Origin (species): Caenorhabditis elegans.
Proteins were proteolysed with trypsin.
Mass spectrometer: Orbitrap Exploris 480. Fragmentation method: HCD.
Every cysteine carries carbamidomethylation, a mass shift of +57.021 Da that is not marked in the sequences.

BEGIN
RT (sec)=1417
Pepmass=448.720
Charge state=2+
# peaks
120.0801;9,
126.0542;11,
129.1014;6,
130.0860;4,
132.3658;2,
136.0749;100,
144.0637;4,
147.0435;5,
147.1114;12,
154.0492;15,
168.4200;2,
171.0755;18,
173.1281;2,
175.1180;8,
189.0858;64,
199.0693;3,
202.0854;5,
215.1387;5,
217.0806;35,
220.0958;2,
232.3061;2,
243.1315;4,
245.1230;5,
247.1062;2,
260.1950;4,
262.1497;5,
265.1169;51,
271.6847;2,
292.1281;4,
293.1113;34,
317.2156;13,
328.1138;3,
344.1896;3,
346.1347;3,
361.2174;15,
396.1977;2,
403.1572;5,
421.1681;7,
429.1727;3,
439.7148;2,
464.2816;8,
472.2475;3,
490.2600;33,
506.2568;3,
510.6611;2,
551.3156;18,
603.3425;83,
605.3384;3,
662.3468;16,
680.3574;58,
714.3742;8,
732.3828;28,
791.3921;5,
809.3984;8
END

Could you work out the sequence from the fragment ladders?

The 2+ precursor ion, m/z 448.720, has neutral mass 895.425 Da.

y ions in order from the C-terminus, measured from water plus a proton (19.018):
y1 147.1114: +128.0936 = K
y2 260.1950: +113.0836 = L/I
y3 317.2156: +57.0206 = G
y4 464.2816: +147.0660 = F
y5 551.3156: +87.0340 = S
y6 680.3574: +129.0418 = E
y7 809.3984: +129.0410 = E
MH+ minus the last y ion: 87.03 = S

The peptide comes out as SEESFGIK, calculated mass 895.429 Da. Caveat: nothing in these steps tells L from I.

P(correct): 99%
Matched peaks:
- a2+, 189.0858
- y6+, 680.3574
- b2+, 217.0806
- y5+, 551.3156
- y6-H2O+, 662.3468
- y3+, 317.2156
- y1+, 147.1114
- imm F, 120.0801
- y4+, 464.2816
- y7+, 809.3984
- ESFG internal, 421.1681
- y1-H2O+, 129.1014
- y7-H2O+, 791.3921
- y1-NH3+, 130.0860
- y2+, 260.1950
- SFG internal, 292.1281
- b2-H2O+, 199.0693
- b3-H2O+, 328.1138
- y7-H2O++, 396.1977
- precursor-H2O++, 439.7148